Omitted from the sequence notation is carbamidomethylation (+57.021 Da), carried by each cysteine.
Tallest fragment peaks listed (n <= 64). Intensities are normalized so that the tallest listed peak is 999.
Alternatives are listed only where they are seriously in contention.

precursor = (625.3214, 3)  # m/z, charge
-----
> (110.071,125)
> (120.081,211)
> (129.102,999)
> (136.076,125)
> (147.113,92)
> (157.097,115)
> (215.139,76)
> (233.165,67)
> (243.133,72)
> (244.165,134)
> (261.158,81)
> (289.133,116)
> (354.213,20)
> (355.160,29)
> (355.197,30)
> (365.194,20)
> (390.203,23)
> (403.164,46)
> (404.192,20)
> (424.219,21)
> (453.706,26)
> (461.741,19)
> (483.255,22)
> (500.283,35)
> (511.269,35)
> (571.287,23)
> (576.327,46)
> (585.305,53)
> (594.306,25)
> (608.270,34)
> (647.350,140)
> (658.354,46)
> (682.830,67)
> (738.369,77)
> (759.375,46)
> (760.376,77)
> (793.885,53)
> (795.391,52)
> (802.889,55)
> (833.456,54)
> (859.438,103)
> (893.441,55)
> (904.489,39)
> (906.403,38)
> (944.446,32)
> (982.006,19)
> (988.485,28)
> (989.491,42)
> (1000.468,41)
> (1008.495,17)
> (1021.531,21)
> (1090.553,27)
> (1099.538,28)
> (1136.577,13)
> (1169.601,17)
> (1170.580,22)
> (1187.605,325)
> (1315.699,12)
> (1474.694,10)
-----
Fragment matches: y1 at 147.113; y2 at 244.165; y4 at 500.283; y5 at 647.350; y7 at 833.456; y8 at 904.489; y10 at 1090.553; y11 at 1187.605; y11++ at 594.306; y12 at 1315.699; y12++ at 658.354; y13++ at 738.369; y14++ at 802.889; y15++ at 859.438; b2 at 157.097; y3-H2O at 354.213; y3-NH3 at 355.197; y4-NH3 at 483.255; y11-H2O at 1169.601; y11-NH3 at 1170.580; y11-H2O++ at 585.305; y14-H2O++ at 793.885; a2 at 129.102; int. LE-CO at 215.139; int. LE at 243.133; int. CK at 289.133; int. PGEA at 355.160; int. LEC at 403.164; int. FQQ at 404.192; imm(F) at 120.081
Candidate peptides:
1. GVLECKPGEASVFQQPK (prob. 99%)
Calculated monoisotopic mass: 1872.9404 Da
Mass error: +1.1 ppm
Share of listed intensity explained: 71%
Cleavages seen: 12 of 16
From protein: Exocyst complex component 2 (EXOC2, Q96KP1)
Position in protein: 634-650
Neutral mass: 1872.942 Da

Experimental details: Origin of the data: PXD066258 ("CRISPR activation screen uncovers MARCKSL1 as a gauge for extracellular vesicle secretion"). The sample originates from Homo sapiens. Digested with trypsin. Fragmented using HCD.